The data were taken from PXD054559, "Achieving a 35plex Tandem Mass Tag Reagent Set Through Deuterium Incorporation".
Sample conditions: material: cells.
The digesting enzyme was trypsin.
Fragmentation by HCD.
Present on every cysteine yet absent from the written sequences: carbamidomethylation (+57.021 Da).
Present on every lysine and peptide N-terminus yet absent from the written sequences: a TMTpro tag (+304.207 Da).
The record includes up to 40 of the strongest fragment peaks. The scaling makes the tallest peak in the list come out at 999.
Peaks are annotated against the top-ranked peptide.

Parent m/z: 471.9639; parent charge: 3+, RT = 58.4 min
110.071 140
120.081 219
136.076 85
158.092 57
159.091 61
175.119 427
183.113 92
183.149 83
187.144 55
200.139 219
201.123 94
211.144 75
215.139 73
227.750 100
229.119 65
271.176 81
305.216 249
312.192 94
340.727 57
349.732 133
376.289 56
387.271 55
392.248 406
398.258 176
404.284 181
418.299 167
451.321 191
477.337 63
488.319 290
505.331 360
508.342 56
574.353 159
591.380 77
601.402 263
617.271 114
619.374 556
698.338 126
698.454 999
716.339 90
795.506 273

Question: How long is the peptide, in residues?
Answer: Residues: 10.

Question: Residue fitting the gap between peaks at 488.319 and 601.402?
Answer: For a gap of 113.083, the match is leucine or isoleucine (L/I), with residue mass 113.084.

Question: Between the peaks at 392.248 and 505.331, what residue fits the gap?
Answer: Gap of 113.083 observed, consistent with residue mass 113.084 for leucine or isoleucine (L/I).

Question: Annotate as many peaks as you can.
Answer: {"175.119": "y1", "387.271": "y3", "488.319": "y4", "601.402": "y5", "698.454": "y6", "349.732": "y6^2", "795.506": "y7", "398.258": "y7^2", "392.248": "b1", "505.331": "b2", "619.374": "b3", "158.092": "y1-NH3", "340.727": "y6-H2O^2", "477.337": "a2", "591.380": "a3", "183.149": "int(PL-CO)", "187.144": "int(LT-CO)", "211.144": "int(PL)", "215.139": "int(LT)", "312.192": "int(PLT)", "305.216": "whole tag"}

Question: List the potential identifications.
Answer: SLNPPLTIVR [99%]